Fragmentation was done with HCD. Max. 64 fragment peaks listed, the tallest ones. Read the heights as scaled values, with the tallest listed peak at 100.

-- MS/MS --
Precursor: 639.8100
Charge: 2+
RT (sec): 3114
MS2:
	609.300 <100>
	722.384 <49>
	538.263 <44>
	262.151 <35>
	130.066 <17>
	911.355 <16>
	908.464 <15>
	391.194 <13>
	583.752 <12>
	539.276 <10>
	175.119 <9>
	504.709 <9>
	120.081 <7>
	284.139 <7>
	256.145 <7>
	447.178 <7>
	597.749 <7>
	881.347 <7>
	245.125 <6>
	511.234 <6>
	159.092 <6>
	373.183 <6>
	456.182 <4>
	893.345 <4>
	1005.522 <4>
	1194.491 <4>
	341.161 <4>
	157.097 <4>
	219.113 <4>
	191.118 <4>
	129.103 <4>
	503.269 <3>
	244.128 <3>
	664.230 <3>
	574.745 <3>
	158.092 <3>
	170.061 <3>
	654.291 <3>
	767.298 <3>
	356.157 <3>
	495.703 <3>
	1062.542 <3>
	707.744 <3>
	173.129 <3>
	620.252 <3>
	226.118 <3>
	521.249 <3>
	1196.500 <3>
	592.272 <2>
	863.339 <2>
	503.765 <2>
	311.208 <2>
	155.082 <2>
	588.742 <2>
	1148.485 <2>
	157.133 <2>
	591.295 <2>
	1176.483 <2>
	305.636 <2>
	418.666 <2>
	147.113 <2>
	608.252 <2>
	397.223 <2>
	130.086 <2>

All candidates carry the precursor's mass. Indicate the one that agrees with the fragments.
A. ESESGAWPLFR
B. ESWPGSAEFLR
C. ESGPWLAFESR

C (ESGPWLAFESR). Number of matched b and y ions: 2 for A, 3 for B and 9 for C.

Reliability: very high, 99%
Ion assignments: {"y1 +R": 175.119, "y2 +S": 262.151, "y3 +E": 391.194, "y4 +F": 538.263, "y5 +A": 609.300, "y6 +L": 722.384, "y7 +W": 908.464, "y8 +P": 1005.522, "y9 +G": 1062.542, "y1-NH3": 158.092, "y2-NH3": 245.125, "y3-H2O": 373.183, "y5-H2O": 591.295, "y5-NH3": 592.272, "internal GP": 155.082, "internal AF-CO": 191.118, "internal AF": 219.113, "internal PW-CO": 256.145, "internal PW": 284.139, "internal GPW": 341.161, "internal PWL": 397.223, "immonium F": 120.081, "immonium W": 159.092}